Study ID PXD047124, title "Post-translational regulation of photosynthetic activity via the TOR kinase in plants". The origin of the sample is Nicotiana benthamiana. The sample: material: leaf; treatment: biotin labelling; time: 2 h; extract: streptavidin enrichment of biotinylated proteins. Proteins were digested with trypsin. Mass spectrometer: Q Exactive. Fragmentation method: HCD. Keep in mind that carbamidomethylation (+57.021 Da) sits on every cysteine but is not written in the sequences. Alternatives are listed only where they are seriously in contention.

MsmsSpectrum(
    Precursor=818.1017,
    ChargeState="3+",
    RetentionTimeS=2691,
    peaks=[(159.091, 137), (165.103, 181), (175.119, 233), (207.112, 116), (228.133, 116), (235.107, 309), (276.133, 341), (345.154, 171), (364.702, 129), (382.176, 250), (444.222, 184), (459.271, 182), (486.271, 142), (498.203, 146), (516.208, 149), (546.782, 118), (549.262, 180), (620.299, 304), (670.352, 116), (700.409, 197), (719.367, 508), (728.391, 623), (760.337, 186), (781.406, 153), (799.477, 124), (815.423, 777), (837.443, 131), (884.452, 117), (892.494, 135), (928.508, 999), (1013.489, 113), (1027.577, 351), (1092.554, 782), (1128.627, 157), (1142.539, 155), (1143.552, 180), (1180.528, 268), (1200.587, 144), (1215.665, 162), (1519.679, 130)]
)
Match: FQSVVAFLPTM(ox)STVLSPEVVER
Confidence: very likely
Elemental formula: C111H178N26O34S; Backbone bonds with an ion: 10 of 21; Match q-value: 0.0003; Observed mass: 2451.283 Da; Residues whose order the peaks leave open: F1-Q2, S3-F7, P9-M11, P17-E21
Assignments:
- 928.51: y8
- 815.42: y7
- 728.39: y6
- 1027.58: y9
- 276.13: b2
- 175.12: y1
- 444.22: b4-H2O
- 345.15: b3-H2O
- 1215.67: y11
- 1128.63: y10
- 892.49: b8
- 837.44: y15++
- 364.70: y6++
Probably mixed in: IRGIDDVDEEFNDLVVASEASR (3+, m/z 817.07): y5 549.26, y6 620.30, b6 670.35, y7 719.37, b8 884.45, b9 1013.49, b10 1142.54